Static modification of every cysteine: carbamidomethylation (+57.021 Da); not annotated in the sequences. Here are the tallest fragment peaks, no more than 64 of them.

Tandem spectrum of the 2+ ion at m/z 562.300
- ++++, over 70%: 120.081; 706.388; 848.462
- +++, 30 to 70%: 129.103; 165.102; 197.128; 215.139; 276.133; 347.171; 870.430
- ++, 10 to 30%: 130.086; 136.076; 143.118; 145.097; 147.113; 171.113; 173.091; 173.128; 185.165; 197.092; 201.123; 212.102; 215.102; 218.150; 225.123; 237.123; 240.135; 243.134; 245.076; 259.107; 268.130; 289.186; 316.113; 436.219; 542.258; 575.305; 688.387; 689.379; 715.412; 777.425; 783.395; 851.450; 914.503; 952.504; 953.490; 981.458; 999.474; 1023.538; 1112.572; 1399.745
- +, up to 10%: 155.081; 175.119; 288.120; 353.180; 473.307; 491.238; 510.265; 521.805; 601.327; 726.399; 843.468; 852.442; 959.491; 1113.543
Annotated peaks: 175.119 is y1 +R; 510.265 is y4 +TFS; 706.388 is y6 +PV; 777.425 is y7 +A; 848.462 is y8 +A; 276.133 is b2 +FQ; 347.171 is b3 +A; 959.491 is y9-NH3; 259.107 is b2-NH3; 240.135 is internal AAP; 120.081 is imm(F)
Hits: {"FQAAPVTFSR": 0.99}
Modifications: none | Theoretical neutral mass: 1122.5822 Da | Backbone bonds with an ion: 5 of 9 | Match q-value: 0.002 | Measured neutral mass: 1122.585 Da | Stretches of unproven order: F1-Q2, P5-V6, T7-S9

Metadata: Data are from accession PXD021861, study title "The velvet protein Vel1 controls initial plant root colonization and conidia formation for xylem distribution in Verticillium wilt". This one is from Verticillium dahliae JR2. Experimental condition: strain: JR2; material: mycelium; medium: potato dextrose medium; time: 72 h growth; extract: GFP-Trap affinity pull-down. Proteins were subjected to digestion with trypsin. For these measurements the instrument was Q Exactive HF. Multiply charged fragments may be listed at their singly charged m/z, since the data were charge-deconvoluted.